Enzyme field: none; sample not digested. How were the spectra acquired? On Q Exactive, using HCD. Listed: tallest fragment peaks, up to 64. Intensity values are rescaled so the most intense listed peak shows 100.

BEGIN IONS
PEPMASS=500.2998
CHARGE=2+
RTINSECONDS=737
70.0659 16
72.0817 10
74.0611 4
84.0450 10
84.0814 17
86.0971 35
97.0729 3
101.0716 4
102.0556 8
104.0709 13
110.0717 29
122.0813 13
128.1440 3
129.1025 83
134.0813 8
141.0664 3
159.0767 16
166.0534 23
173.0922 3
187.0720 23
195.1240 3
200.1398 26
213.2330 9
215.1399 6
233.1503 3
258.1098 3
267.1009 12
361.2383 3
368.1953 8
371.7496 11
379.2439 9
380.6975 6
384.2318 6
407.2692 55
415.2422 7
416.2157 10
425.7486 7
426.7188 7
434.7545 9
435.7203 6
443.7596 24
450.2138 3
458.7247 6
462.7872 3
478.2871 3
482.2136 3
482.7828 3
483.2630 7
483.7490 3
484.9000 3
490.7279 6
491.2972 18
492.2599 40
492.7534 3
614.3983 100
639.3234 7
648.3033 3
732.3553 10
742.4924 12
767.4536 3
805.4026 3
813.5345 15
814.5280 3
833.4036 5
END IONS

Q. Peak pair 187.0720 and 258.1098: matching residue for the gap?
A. Difference 71.0378, in line with alanine (A) (residue mass 71.0371).

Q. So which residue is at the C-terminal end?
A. Leucine or isoleucine (L/I)

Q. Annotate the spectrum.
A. {"y2": 233.1503, "y3": 361.2383, "y5": 614.3983, "y6": 742.4924, "y6²⁺": 371.7496, "y7": 813.5345, "y7²⁺": 407.2692, "b2": 187.0720, "b3": 258.1098, "b5": 483.2630, "b7": 767.4536, "b7²⁺": 384.2318, "b8²⁺": 434.7545, "y2-H2O": 215.1399, "y8-H2O²⁺": 462.7872, "b4-H2O": 368.1953, "b8-H2O²⁺": 425.7486, "a2": 159.0767, "prec-H2O²⁺": 491.2972, "int. AK": 200.1398, "Imm-P": 70.0659, "Imm-T": 74.0611, "Imm-E-H2O": 84.0450, "Imm-K-NH3": 84.0814, "Imm-L/I": 86.0971, "Imm-E": 102.0556}

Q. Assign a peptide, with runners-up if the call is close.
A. GEAKPRKTL 0.99